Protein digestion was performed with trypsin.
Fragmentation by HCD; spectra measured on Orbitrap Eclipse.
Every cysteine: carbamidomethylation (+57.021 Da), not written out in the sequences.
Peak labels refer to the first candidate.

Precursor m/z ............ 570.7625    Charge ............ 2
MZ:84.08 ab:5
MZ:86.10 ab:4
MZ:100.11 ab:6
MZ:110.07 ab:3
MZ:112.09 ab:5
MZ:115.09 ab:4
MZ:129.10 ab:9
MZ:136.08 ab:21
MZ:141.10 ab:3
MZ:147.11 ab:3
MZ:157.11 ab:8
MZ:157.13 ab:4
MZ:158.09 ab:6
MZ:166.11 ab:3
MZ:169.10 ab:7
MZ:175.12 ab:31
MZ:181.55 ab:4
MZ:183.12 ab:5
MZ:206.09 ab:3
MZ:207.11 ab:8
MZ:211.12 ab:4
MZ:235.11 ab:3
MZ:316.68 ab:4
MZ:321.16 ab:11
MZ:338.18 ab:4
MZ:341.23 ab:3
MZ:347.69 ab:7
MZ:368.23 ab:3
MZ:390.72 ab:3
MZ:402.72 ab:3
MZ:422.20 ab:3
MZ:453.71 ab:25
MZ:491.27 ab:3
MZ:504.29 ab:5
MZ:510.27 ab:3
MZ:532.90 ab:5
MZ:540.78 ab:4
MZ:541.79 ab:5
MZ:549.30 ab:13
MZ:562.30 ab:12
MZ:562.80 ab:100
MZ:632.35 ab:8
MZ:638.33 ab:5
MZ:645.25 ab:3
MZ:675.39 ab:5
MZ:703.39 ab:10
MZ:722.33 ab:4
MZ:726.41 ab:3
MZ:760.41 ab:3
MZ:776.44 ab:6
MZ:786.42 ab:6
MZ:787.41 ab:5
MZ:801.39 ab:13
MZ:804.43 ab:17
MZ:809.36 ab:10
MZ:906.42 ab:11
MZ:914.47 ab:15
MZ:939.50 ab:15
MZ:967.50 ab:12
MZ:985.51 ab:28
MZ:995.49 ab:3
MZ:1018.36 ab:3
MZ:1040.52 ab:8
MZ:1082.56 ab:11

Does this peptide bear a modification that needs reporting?
Yes (propionylation on K7).

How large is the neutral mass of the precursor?
1139.510 Da, i.e. (m/z − 1.00728) × 2.

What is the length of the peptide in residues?
9 residues long.

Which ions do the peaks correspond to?
147.11,y1 +K
491.27,y3 +K[+56.0262]C
562.30,y4 +A
722.33,y5 +C
809.36,y6 +S
906.42,y7 +P
453.71,y7 2+
235.11,b2 +YA
129.10,y1-H2O
207.11,a2
84.08,imm. K-NH3
136.08,imm. Y

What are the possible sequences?
YAPSCAK[+56.0262]CK
Confidence: 90%
Other candidates: -

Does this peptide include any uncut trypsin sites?
The peptide contains none.

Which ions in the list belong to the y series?
y1, y3, y4, y5, y6 and y7.

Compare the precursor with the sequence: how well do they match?
Compared with the calculated m/z (570.7625), the error amounts to +0.1 ppm.